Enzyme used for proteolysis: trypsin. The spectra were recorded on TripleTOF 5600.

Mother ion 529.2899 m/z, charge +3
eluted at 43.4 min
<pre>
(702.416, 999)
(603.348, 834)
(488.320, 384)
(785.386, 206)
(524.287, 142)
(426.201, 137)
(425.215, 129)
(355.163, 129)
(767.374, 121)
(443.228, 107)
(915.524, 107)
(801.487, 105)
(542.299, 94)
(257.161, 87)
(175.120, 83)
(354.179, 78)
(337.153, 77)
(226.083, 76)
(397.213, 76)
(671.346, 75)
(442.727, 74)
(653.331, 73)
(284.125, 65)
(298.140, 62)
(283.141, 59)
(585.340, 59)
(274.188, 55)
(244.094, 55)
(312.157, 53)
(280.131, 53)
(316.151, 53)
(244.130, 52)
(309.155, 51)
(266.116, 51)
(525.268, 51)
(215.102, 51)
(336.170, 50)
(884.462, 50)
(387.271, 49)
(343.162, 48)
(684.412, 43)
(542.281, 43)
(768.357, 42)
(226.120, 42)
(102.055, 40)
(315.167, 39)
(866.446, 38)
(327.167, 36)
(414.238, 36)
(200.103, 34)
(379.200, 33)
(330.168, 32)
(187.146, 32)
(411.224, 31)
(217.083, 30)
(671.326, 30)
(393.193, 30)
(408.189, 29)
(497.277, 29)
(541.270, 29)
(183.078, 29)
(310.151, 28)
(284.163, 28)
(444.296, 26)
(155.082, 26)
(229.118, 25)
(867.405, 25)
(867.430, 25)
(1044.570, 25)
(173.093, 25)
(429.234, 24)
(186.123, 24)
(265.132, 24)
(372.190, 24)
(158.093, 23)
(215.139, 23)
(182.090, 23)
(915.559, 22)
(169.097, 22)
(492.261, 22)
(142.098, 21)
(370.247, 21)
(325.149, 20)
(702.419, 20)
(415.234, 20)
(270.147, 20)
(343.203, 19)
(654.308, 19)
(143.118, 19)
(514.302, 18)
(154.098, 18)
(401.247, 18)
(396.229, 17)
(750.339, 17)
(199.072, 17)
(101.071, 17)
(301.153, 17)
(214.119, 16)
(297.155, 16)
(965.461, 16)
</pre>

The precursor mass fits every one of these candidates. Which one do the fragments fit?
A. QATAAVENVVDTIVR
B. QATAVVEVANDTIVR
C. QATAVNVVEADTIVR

A.

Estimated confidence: very high, 99%
Ions assigned: 101.07 a1, 102.06 imm E, 155.08 int AT-H2O, 158.09 y1-NH3, 173.09 int AT, 175.12 y1, 182.09 b2-H2O, 183.08 b2-NH3, 186.12 int NV-CO, 187.15 int TI-CO, 199.07 int DT-H2O, 200.10 b2, 214.12 int NV, 215.10 int VD, 215.14 int TI, 217.08 int DT, 226.08 int EN-H2O, 226.12 int ATA-H2O, 229.12 int VE, 244.09 int EN, 244.13 int ATA, 257.16 y2-NH3, 274.19 y2, 283.14 b3-H2O, 284.13 b3-NH3, 298.14 int VDT-H2O, 301.15 b3, 312.16 int DTI-H2O, 315.17 int ATAA, 316.15 int VDT, 325.15 int VEN-H2O, 330.17 int DTI, 343.16 int VEN, 343.20 y6-NH3++, 354.18 b4-H2O, 355.16 b4-NH3, 370.25 y3-NH3, 372.19 b4, 387.27 y3, 401.25 y7++, 415.23 a5, 425.22 b5-H2O, 426.20 b5-NH3, 429.23 int VDTI, 443.23 b5, 488.32 y4, 514.30 a6, 524.29 b6-H2O, 525.27 b6-NH3, 542.30 b6, 585.34 y5-H2O, 603.35 y5, 653.33 b7-H2O, 654.31 b7-NH3, 671.35 b7, 684.41 y6-H2O, 702.42 y6, 767.37 b8-H2O, 768.36 b8-NH3, 785.39 b8, 801.49 y7, 866.45 b9-H2O, 867.43 b9-NH3, 884.46 b9, 915.52 y8, 1044.57 y9